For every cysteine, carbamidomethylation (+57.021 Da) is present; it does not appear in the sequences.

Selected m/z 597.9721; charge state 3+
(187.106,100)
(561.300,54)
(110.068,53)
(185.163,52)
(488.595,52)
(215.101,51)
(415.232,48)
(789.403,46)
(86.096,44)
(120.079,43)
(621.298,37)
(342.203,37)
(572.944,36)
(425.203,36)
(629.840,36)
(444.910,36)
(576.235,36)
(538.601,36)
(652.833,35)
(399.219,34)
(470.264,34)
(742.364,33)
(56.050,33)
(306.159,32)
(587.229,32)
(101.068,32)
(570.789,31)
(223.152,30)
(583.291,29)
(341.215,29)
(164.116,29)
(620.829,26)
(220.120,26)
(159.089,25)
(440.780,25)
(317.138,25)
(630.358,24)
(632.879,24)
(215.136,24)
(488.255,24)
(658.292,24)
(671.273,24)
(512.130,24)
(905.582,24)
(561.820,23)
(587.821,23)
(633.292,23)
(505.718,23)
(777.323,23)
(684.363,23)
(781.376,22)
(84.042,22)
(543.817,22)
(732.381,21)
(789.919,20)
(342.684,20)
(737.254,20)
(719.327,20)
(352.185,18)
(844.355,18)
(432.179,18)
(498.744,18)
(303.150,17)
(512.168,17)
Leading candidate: DVDGFHPLNIGHLAMR [0.90]
Chemical formula: C79H122N24O22S | Monoisotopic mass: 1790.8886 Da | Matched intensity: 24% | Precursor neutral mass: 1790.894 Da
Fragment ions: a2 = 187.106, b2 = 215.101, y14²⁺ = 789.403, Imm-L/I = 86.096, Imm-F = 120.079, y11²⁺ = 629.840, y7²⁺ = 399.219, y2 = 306.159, b11²⁺ = 583.291, b6 = 671.273, y6 = 684.363, y6²⁺ = 342.684

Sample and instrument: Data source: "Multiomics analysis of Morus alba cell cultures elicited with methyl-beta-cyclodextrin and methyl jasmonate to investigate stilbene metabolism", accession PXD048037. Derived from Morus alba. Sample details: material: suspension culture cells; extract: total protein, phenol extraction, tryptic digest. Digestion of the proteins employed trypsin. The instrument in this experiment was 6550 iFunnel Q-TOF LC/MS; ions were fragmented by CID.